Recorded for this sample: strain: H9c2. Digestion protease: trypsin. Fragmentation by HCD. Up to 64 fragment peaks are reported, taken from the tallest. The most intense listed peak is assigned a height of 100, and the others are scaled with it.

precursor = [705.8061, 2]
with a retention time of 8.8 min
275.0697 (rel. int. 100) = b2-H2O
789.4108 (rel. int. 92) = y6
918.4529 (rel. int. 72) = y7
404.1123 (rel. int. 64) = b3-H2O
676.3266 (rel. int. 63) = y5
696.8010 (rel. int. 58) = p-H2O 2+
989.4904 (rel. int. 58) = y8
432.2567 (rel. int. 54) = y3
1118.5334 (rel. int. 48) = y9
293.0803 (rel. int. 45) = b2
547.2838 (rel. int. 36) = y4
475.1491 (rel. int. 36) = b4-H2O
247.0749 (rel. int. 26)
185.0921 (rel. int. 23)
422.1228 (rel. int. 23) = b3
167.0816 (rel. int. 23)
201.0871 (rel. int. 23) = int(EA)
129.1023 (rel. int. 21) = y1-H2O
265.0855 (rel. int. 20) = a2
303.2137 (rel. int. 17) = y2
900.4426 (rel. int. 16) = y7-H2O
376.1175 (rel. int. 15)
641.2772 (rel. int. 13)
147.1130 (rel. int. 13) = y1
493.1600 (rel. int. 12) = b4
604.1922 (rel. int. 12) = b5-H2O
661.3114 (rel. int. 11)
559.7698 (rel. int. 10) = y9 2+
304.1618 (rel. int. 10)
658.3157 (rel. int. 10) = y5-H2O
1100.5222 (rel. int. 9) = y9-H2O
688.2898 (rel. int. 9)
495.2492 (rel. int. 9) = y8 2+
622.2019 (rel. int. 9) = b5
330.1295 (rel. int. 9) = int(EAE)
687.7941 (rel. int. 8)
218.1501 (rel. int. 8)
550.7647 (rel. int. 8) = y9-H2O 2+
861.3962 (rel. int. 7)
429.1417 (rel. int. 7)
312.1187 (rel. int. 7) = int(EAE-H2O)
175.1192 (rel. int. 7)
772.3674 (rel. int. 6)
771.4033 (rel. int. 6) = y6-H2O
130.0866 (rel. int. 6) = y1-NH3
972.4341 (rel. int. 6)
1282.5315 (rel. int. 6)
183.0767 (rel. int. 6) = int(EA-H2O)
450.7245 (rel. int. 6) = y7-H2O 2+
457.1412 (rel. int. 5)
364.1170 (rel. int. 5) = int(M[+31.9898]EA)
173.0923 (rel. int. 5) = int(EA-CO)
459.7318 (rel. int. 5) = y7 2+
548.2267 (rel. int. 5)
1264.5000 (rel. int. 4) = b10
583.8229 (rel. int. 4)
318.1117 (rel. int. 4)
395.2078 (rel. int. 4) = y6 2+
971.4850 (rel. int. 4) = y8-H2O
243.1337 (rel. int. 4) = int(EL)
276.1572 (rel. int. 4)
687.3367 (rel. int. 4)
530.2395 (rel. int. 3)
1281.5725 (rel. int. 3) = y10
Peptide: EM[+31.9898]EAELEDERK, 90%
PTMs: dioxidation on M2
Calculated mass: 1409.5980 Da
Error: -0.3 ppm
Explained intensity: 83%
Backbone bonds with an ion: 10 of 10
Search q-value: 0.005
Measured neutral mass: 1409.598 Da
Order taken from the database: none